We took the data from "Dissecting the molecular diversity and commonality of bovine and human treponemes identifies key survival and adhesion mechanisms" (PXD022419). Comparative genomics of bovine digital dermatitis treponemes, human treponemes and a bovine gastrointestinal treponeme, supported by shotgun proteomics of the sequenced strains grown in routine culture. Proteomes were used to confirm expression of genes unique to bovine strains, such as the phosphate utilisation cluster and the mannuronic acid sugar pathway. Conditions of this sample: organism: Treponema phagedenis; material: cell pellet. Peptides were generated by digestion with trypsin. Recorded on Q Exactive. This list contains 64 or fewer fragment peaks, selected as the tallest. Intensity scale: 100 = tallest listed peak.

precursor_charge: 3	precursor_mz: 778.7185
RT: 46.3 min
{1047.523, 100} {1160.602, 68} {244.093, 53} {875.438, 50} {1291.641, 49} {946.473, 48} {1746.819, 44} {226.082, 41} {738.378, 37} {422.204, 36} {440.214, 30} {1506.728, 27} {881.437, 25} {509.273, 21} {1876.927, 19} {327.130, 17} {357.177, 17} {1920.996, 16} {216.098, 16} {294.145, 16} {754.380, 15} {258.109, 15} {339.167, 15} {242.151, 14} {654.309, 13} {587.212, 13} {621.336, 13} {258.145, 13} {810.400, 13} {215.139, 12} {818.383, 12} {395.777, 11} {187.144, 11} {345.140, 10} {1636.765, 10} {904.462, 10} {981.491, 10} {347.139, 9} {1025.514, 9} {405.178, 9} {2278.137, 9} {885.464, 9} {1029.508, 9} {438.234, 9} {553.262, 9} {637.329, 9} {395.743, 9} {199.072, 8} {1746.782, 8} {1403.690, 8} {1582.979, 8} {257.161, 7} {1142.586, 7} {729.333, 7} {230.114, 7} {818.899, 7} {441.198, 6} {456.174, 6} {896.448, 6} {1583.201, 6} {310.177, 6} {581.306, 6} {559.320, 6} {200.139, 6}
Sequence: ENLTLQESQMITAHTQYAQK
Chance of being right: 99%
Elemental formula: C99H160N28O35S
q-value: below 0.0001
Residues the ladder does not order: E1-N2, L5-E7, S8-Q9, Y17-K20
Peak labels: 1047.523 (y9); 1160.602 (y10); 244.093 (b2); 875.438 (y7); 1291.641 (y11); 946.473 (y8); 1746.819 (y15-NH3); 226.082 (b2-H2O); 738.378 (y6); 440.214 (b4-H2O); 1506.728 (y13); 509.273 (y4); 1876.927 (y16); 327.130 (int(QES-H2O)); 357.177 (b3); 216.098 (a2); 258.109 (int(QE)); 339.167 (b3-H2O); 242.151 (int(LQ)); 258.145 (y2-NH3); 810.400 (b7-H2O); 215.139 (int(LT)); 187.144 (int(LT-CO)); 345.140 (int(QES)); 347.139 (int(SQM)); 1029.508 (y9-H2O); 637.329 (y5); 257.161 (y2-H2O); 1142.586 (y10-H2O); 230.114 (int(TQ)); 441.198 (b4-NH3)